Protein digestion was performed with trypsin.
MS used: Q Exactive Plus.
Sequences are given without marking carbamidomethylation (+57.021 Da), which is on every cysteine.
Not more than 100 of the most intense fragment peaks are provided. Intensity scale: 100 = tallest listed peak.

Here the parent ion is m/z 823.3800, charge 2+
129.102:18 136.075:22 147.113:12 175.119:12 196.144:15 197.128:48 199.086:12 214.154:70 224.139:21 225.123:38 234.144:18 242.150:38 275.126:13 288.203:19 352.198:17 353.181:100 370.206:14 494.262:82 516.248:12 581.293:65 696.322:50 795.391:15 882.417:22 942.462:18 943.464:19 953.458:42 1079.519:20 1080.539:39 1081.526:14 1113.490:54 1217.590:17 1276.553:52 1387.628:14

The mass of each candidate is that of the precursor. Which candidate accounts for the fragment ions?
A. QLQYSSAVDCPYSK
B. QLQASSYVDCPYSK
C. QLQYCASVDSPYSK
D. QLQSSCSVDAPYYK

C
Matched b and y ions per candidate: 7 for A, 6 for B, 12 for C and 5 for D.

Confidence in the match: 99%
Fragment matches: 129.102 [y1-H2O], 136.075 [immonium Y], 147.113 [y1], 214.154 [a2], 224.139 [b2-H2O], 225.123 [b2-NH3], 234.144 [y2], 242.150 [b2], 352.198 [b3-H2O], 353.181 [b3-NH3], 370.206 [b3], 494.262 [y4], 516.248 [b4-NH3], 581.293 [y5], 696.322 [y6], 795.391 [y7], 882.417 [y8], 953.458 [y9], 1113.490 [y10], 1276.553 [y11]